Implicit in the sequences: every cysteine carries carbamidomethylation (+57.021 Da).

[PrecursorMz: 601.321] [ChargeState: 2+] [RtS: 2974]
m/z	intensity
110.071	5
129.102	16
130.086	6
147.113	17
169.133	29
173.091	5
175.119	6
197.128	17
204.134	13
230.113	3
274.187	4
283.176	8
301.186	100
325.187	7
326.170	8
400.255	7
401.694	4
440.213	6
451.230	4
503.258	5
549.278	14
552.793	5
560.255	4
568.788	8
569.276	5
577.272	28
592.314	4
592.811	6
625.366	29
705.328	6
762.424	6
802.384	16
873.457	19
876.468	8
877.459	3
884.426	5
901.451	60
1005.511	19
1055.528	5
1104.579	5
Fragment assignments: y1 +K (147.113), y2 +G (204.134), y3 +P (301.186), y4 +V (400.255), y6 +PQ (625.366), y7 +H (762.424), y8 +N (876.468), y9 +E (1005.511), y9 2+ (503.258), y10 +V (1104.579), y10 2+ (552.793), b2 +PV (197.128), b3 +E (326.170), b4 +N (440.213), b5 +H (577.272), b7 +PQ (802.384), b7 2+ (401.694), b8 +V (901.451), b8 2+ (451.230), b10 +PG (1055.528), y1-H2O (129.102), y1-NH3 (130.086), y3-H2O (283.176), b8-NH3 (884.426), a2 (169.133), a5 (549.278), a8 (873.457), parent-H2O 2+ (592.314), parent-NH3 2+ (592.811), internal PQV (325.187), imm H (110.071)
Proposed peptide: PVENHPQVPGK [99%]
Elemental formula: C53H84N16O16
Bonds covered: 9 of 10
Specificity: one end was not made by the enzyme
Residues the ladder does not order: P6-Q7

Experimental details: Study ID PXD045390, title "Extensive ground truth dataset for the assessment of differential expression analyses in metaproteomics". Proteolytic enzyme: trypsin. The peptide ions were fragmented by HCD; the mass spectrometer was Orbitrap Exploris 480.